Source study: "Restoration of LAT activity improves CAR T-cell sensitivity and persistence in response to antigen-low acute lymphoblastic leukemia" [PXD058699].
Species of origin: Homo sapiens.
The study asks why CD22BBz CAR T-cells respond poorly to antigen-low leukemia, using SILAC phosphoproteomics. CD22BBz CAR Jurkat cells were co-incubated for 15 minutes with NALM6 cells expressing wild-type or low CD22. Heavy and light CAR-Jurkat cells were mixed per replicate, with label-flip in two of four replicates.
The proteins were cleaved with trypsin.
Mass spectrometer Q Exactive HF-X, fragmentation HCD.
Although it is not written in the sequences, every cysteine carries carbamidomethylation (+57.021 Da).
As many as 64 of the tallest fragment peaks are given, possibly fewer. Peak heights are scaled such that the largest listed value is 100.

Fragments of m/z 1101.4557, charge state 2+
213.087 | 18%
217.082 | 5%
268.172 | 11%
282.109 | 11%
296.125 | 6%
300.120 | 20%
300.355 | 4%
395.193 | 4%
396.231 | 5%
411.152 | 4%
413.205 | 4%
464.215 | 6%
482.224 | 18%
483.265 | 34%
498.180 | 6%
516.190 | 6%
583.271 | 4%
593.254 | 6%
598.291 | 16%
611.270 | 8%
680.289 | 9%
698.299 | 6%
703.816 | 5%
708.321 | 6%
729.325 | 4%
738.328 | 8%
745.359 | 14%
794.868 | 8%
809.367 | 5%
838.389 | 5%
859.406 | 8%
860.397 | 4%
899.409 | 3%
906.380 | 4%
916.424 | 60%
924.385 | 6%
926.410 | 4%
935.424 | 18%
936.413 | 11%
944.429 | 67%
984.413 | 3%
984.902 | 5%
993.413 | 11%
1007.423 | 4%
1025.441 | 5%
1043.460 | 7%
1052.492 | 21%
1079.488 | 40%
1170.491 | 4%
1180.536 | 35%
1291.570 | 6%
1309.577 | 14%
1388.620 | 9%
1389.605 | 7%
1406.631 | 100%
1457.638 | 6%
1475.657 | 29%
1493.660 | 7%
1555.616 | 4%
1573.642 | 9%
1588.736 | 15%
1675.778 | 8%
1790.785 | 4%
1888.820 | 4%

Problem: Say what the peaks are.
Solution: 213.087 -> int(PD), 217.082 -> b2, 268.172 -> y2, 282.109 -> int(PDS-18), 296.125 -> b3-18, 300.120 -> int(PDS), 396.231 -> y3, 411.152 -> b4-18, 413.205 -> int(PDSL), 483.265 -> y4, 498.180 -> b5-18, 516.190 -> b5, 598.291 -> y5, 611.270 -> b6-18, 698.299 -> b7-98, 703.816 -> y12^2, 738.328 -> y13-98^2, 745.359 -> y6, 794.868 -> y14-98^2, 838.389 -> y15-98^2, 859.406 -> y7, 916.424 -> y8, 944.429 -> y17-98^2, 984.413 -> y17-18^2, 984.902 -> y17-17^2, 993.413 -> y17^2, 1025.441 -> b10-98, 1079.488 -> y9, 1180.536 -> y10, 1291.570 -> y11-18, 1309.577 -> y11, 1388.620 -> y12-18, 1389.605 -> y12-17, 1406.631 -> y12, 1475.657 -> y13-98, 1555.616 -> y13-18, 1573.642 -> y13, 1588.736 -> y14-98, 1675.778 -> y15-98, 1790.785 -> y16-98

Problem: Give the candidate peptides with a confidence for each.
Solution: DTPDSLS[+79.9663]PETYGNFDSQSR[+6.0201]
Chance of being right: 99%

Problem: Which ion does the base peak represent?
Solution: The ion y12 accounts for m/z 1406.631: the last 12 residues (PETYGNFDSQSR), charge 1+.

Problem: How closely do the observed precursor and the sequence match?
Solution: +3.4 ppm, based on a calculated m/z of 1101.4519.

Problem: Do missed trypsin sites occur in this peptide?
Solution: No missed cleavages.

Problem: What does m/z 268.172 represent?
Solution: The signal at m/z 268.172 corresponds to y2, namely the last 2 residues (SR), charge 1+.